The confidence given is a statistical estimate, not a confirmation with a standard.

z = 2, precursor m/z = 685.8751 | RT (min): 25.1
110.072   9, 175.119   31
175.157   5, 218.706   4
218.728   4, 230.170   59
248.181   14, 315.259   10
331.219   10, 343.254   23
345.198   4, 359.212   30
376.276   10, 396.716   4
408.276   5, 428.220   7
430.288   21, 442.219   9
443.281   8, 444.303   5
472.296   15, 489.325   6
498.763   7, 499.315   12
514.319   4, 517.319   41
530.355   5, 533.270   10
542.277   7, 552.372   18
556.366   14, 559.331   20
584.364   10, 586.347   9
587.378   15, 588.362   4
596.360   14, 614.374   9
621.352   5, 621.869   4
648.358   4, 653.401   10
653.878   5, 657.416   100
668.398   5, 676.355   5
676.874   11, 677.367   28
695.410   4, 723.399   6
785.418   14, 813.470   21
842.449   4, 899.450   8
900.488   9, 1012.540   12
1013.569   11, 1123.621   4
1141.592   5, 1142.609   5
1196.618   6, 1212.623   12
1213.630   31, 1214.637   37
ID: (+229.16)-ELNHC(+57.02)LSLR (firm, 99%)
Modifications: a TMT 6/10/11-plex tag on the N-terminus and carbamidomethylation on C5
Molecular formula: C55[13C]4H100N17[15N]O17S
Calculated monoisotopic mass: 1369.7339 Da
Precursor error: +1.3 ppm
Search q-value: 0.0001
Precursor neutral mass: 1369.736 Da
Fragment matches: imm(H) (110.072), y1 (175.119), cleaved tag (230.170), a1 (331.219), b1 (359.212), b5 2+ (442.219), a2 (444.303), b2 (472.296), b6 2+ (498.763), b7-H2O 2+ (533.270), b7 2+ (542.277), b3 (586.347), y5 (648.358), precursor-H2O 2+ (676.874), precursor-NH3 2+ (677.367), b4 (723.399), y6 (785.418), y7 (899.450), y8 (1012.540), b8 (1196.618)

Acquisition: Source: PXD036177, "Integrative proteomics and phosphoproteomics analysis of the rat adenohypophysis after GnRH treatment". Species of origin: Rattus norvegicus. Conditions of this sample: material: adenohypophysis; multiplexed conditions: negative control and GnRH (gonadorelin) treated. Protein cleavage by trypsin. Setup: Q Exactive HF, HCD.